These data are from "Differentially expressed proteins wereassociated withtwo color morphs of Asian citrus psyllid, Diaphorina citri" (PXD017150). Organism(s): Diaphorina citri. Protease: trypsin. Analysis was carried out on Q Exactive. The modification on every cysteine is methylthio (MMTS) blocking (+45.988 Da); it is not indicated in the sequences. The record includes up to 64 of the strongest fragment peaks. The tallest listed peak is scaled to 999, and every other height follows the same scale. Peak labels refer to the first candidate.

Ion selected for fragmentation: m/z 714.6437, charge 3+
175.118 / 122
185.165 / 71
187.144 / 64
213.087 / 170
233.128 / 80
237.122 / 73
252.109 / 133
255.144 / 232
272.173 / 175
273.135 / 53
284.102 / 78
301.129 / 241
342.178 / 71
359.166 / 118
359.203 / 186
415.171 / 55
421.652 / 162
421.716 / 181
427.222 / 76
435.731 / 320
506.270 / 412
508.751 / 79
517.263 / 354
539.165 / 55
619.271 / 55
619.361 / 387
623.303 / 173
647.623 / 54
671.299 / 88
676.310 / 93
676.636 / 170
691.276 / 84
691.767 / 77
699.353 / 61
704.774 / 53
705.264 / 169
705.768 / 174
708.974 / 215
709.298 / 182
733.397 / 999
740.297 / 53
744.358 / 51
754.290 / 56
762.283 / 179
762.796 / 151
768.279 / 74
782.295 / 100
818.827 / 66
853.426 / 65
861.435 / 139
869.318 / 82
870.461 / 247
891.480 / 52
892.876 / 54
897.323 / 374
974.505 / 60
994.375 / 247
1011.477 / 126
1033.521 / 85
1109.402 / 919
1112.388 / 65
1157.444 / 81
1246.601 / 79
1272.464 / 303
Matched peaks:
175.118,y1 +R
272.173,y2 +P
359.203,y3 +S
506.270,y4 +F
619.361,y5 +L
733.397,y6 +N
870.461,y7 +H
435.731,y7++
1033.521,y8 +Y
517.263,y8++
623.303,y10++ +PD
359.166,b3 +DSR
768.279,b6 +PYC
897.323,b7 +E
994.375,b8 +P
1109.402,b9 +D
1272.464,b10 +Y
705.264,b11++ +H
762.283,b12++ +N
818.827,b13++ +L
255.144,y2-NH3
342.178,y3-NH3
853.426,y7-NH3
427.222,y7-NH3++
508.751,y8-NH3++
708.974,p-NH3+++
213.087,internal PD
252.109,internal HN
273.135,internal YH-CO
301.129,internal YH
415.171,internal YHN
539.165,internal PYCE
705.768,b11++ M+1
ID: DSRPYCEPDYHNLFSPR (confident, 99%)
Mass error: -0.1 ppm; Cleavages seen: 12 of 16; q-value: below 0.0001; Measured neutral mass: 2140.909 Da; Residues the ladder does not order: D1-R3, P4-C6